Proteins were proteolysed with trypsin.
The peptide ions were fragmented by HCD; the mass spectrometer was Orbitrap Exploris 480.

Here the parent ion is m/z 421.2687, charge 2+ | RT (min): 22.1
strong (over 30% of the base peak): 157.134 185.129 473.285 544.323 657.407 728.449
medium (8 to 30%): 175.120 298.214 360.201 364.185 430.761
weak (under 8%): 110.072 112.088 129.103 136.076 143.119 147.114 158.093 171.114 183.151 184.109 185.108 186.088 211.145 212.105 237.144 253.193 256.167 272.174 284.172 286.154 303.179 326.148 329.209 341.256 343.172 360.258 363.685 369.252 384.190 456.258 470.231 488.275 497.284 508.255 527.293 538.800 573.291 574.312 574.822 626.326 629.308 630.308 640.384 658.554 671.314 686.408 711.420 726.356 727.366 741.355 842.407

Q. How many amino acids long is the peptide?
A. Its length is 8 residues.

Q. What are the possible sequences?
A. IALALGQR
How sure: confident

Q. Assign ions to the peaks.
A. {"657.407": "y6", "544.323": "y5", "185.129": "b2", "728.449": "y7", "157.134": "a2", "473.285": "y4", "360.201": "y3", "298.214": "b3", "175.120": "y1", "256.167": "int. ALA", "369.252": "b4", "343.172": "y3-NH3", "456.258": "y4-NH3", "341.256": "a4", "640.384": "y6-NH3", "527.293": "y5-NH3", "329.209": "y6++", "286.154": "y2-NH3", "303.179": "y2", "237.144": "y4++", "186.088": "int. GQ", "143.119": "int. LG-CO", "112.088": "immonium R-NH3", "171.114": "int. LG", "158.093": "y1-NH3", "711.420": "y7-NH3"}

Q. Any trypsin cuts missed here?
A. Zero.